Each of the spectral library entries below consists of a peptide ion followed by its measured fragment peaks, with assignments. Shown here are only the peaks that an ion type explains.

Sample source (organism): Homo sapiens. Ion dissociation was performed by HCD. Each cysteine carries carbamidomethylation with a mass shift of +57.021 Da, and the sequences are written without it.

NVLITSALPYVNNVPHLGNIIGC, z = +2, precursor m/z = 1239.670
186.124 10 a2
199.181 4 LI-CO internal
214.118 21 b2
227.175 3 LI internal
299.208 3 a3
327.203 34 b3
440.283 11 b4
541.332 4 b5
610.353 3 b6-H2O
632.351 4 PHLGNI internal
681.393 20 b7-H2O
682.386 13 b7-NH3
687.342 4 PYVNNV internal
699.411 14 b7
812.490 3 b8
980.498 61 y9
1079.546 3 y10
1193.602 11 y11
1290.633 4 y12-NH3
1307.648 11 y12
1406.703 4 y13
1569.767 3 y14
1649.792 12 y15-NH3
1666.833 100 y15
1779.948 14 y16
1850.953 4 y17
1851.946 9 y17 13C
1937.970 4 y18
2039.019 11 y19
Certainty: 99%

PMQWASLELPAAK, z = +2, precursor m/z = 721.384
129.104 23 y1-H2O
130.087 6 y1-NH3
147.114 11 y1
159.094 5 imm(W)
169.098 4 PA internal
201.107 37 a2
201.125 16 y2-NH3
218.151 11 y2
229.102 36 b2
240.136 9 PAA internal
260.109 9 MQ internal
289.189 6 y3
330.167 5 SLE internal
357.162 65 b3
386.242 100 y4
499.328 26 y5
515.250 5 a4
543.240 7 b4
598.333 25 y11-H2O^2+
628.374 17 y6
741.464 7 y7
814.407 6 b7
828.495 44 y8
899.532 61 y9
1085.604 51 y10
1213.666 21 y11
Certainty: 99%